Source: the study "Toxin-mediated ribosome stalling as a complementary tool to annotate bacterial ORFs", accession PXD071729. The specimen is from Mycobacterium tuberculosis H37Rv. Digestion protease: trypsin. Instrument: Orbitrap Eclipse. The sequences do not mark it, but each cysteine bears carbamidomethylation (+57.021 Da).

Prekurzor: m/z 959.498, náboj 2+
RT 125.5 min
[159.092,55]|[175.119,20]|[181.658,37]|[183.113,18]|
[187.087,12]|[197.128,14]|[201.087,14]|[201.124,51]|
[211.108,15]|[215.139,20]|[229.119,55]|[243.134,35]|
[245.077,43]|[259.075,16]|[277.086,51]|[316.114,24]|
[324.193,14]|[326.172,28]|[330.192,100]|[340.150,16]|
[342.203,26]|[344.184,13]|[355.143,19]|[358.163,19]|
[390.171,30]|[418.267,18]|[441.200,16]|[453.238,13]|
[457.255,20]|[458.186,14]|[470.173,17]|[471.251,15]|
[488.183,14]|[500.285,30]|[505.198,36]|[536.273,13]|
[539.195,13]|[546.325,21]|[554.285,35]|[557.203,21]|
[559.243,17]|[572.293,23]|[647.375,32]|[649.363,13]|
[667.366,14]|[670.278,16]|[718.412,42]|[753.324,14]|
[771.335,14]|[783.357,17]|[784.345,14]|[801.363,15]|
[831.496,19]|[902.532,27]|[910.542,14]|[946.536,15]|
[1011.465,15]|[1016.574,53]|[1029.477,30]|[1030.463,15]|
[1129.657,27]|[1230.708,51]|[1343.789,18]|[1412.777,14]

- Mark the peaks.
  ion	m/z
y4	418.267
y5 +Q	546.325
y6 +T	647.375
y7 +A	718.412
y8 +L	831.496
y9 +A	902.532
y10 +N	1016.574
y11 +I	1129.657
y12 +T	1230.708
y13 +L	1343.789
b4	488.183
y10-NH3++	500.285
b3-H2O	355.143
b4-H2O	470.173
b5-H2O	557.203
b6-H2O	670.278
b7-H2O	771.335
W immonium	159.092

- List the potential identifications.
  EGWDSLTINALATQLGTK
Posterior probability: 99%

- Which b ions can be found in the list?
  b4.

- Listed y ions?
  y4, y5, y6, y7, y8, y9, y10, y11, y12 and y13.

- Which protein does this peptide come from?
  Uncharacterized HTH-type transcriptional regulator Rv0681 (Rv0681, O53789), residues 45 to 62.

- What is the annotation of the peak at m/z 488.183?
  The ion observed at m/z 488.183 is b4. It represents the first 4 residues (EGWD), charge 1+.